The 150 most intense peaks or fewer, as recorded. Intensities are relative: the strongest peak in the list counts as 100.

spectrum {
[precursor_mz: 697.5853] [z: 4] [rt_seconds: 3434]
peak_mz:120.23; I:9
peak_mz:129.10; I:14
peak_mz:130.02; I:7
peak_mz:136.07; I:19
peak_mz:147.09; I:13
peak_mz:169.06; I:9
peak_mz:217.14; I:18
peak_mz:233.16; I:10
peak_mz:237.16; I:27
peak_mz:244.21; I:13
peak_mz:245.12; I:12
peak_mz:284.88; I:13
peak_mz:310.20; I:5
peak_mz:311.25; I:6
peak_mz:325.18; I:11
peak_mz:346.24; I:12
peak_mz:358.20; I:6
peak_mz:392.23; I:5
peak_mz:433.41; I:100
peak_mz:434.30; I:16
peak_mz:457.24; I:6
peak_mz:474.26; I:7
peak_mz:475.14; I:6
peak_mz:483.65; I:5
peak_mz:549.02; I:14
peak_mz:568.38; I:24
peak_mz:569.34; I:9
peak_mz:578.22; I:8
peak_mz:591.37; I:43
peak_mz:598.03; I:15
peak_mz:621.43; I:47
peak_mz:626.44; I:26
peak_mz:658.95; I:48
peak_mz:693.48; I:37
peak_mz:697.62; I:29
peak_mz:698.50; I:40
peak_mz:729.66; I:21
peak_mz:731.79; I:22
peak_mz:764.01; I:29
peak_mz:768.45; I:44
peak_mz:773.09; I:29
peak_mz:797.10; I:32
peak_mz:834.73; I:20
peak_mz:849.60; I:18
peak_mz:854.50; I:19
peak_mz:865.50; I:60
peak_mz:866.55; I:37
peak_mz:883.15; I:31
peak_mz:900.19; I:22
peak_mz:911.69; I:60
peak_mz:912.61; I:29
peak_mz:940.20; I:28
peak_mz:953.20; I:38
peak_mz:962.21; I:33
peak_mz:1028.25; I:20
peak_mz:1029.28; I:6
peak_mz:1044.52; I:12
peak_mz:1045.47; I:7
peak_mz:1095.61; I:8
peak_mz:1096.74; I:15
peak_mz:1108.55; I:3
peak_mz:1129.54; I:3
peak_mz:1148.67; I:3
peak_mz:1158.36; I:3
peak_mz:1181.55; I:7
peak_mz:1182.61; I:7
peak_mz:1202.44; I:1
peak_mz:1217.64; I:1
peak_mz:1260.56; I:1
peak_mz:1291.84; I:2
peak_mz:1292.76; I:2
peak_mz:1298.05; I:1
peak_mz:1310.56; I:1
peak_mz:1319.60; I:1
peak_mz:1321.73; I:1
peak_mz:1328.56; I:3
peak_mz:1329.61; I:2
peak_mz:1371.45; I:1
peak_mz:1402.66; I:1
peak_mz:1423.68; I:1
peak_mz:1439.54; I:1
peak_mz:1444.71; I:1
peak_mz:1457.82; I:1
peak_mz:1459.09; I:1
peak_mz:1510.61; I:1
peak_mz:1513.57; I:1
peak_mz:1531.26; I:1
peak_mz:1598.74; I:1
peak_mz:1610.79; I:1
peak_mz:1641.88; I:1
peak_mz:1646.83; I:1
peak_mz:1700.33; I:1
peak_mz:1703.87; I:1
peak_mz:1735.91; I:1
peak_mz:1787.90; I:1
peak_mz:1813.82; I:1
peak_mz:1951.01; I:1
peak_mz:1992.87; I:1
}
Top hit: GSPYRESPLGHFESYGGTPFFQAQK
Confidence: firm, 99%
Modifications: none
Chemical formula: C128H179N33O38
Precursor error: +1.2 ppm
Share of listed intensity explained: 56%
Backbone bonds with an ion: 15 of 24
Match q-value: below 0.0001
Protein: Serine-rich coiled-coil domain-containing protein 2 (Ccser2, Q3UHI0)
Species: Mus musculus
Observed mass: 2786.312 Da
Assigned peaks: y1+ +K at 147.09, y3+ +AQ at 346.24, y4+ +Q at 474.26, y5+ +F at 621.43, y5++ at 311.25, y6+ +F at 768.45, y7+ +P at 865.50, y7++ at 433.41, y8++ +T at 483.65, y22+++ at 849.60, b10+ at 1044.52, b11+ +H at 1181.55, b11++ at 591.37, b12+ +F at 1328.56, b13++ +E at 729.66, b14++ +S at 773.09, b15++ +Y at 854.50, b16++ +G at 883.15, b17++ +G at 911.69, b18++ +T at 962.21, y1-H2O+ at 129.10, y4-NH3+ at 457.24, b14-H2O++ at 764.01, b18-H2O++ at 953.20, b21-H2O++ at 1148.67, parent-H2O++++ at 693.48, F immonium at 120.23, Y immonium at 136.07, y7+ iso1 at 866.55, b10+ iso1 at 1045.47, b12+ iso1 at 1329.61

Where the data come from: Sample: Mus musculus. Conditions of this sample: strain: TX1072 female embryonic stem cell line or derived clone; material: embryonic stem cell nuclear extract; extract: anti-FLAG immunoprecipitation, on-bead digest. Protease: trypsin. The instrument in this experiment was Orbitrap Fusion; ions were fragmented by HCD. Expect fragment mass errors of up to 0.5 m/z.